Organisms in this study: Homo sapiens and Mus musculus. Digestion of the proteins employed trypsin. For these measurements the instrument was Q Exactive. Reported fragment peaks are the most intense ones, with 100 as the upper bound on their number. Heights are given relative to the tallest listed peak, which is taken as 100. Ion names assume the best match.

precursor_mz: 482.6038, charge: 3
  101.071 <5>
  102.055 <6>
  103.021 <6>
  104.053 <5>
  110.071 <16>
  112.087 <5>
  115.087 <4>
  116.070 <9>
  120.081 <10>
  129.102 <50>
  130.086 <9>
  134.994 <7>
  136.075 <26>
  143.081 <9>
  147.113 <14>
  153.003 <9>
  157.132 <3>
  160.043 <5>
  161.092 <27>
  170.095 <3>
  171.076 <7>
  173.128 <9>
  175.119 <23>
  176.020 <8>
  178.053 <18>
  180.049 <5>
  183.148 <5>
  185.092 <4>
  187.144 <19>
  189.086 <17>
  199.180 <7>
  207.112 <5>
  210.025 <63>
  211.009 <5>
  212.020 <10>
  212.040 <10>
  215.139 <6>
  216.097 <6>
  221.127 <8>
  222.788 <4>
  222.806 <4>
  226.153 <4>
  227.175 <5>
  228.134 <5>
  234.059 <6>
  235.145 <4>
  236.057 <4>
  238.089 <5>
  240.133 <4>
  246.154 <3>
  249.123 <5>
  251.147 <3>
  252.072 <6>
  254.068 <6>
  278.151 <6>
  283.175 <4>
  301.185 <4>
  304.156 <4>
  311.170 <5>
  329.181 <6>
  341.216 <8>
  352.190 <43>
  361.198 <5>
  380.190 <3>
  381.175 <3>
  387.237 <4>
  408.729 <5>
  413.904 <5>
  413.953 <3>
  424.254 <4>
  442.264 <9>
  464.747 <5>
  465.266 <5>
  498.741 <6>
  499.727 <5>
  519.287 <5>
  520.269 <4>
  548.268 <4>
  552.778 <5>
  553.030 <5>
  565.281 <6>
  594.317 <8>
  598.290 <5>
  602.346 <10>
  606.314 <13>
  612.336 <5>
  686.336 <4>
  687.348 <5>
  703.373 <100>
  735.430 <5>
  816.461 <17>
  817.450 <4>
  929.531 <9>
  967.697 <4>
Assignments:
m/z 175.119: y1
m/z 519.287: y4
m/z 606.314: y5
m/z 703.373: y6
m/z 352.190: y6^2
m/z 816.461: y7
m/z 408.729: y7^2
m/z 929.531: y8
m/z 465.266: y8^2
m/z 189.086: b2
m/z 387.237: y3-NH3
m/z 251.147: y4-H2O^2
m/z 686.336: y6-NH3
m/z 171.076: b2-H2O
m/z 612.336: b7-H2O
m/z 161.092: a2
m/z 216.097: internal-TGG
m/z 228.134: internal-GGL
m/z 329.181: internal-TGGL
m/z 341.216: internal-GGLL
m/z 112.087: Imm-R-NH3
Sequence: TSTGGLLLPSDTKR (prob. 99%)
Theoretical neutral mass: 1444.7886 Da
Precursor mass error: +0.7 ppm
Share of listed intensity explained: 36%
Cleavages seen: 7 of 13
Protein match: X-ray repair cross-complementing protein 6 (XRCC6, P12956)
Species: Homo sapiens
Neutral mass: 1444.790 Da
Termini: one end was not made by the enzyme
Residues whose order the peaks leave open: T1-S2, T3-L6, D11-K13